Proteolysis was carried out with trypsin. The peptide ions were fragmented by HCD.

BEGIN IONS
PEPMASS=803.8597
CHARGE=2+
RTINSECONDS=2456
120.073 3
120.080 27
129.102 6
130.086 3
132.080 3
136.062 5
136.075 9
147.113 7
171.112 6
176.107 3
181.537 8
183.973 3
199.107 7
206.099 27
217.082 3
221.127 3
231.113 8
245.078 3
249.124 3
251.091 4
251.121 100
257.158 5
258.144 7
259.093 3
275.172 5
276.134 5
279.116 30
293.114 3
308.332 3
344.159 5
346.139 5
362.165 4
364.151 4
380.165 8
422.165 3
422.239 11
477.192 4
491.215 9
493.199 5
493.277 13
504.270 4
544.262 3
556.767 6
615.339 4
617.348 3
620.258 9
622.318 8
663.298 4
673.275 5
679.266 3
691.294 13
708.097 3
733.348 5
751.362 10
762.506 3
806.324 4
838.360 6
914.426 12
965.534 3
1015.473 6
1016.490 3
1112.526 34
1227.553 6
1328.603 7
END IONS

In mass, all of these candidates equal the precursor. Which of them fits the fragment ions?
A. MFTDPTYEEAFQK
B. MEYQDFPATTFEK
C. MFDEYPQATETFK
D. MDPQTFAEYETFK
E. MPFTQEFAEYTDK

A

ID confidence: 0.99
Fragment assignments: 120.08 imm. F, 129.10 y1-H2O, 130.09 y1-NH3, 136.08 imm. Y, 147.11 y1, 171.11 int(PT-CO), 199.11 int(PT), 217.08 int(TD), 221.13 int(FT-CO), 231.11 int(FT-H2O), 249.12 int(FT), 251.12 a2, 258.14 y2-NH3, 259.09 int(EE), 275.17 y2, 276.13 int(FQ), 279.12 b2, 293.11 int(YE), 346.14 int(FTD-H2O), 364.15 int(FTD), 380.17 b3, 422.24 y3, 491.22 int(PTYE), 493.28 y4, 556.77 y9++, 620.26 int(PTYEE), 622.32 y5, 691.29 int(PTYEEA), 733.35 y6-H2O, 751.36 y6, 914.43 y7, 1015.47 y8, 1112.53 y9, 1227.55 y10, 1328.60 y11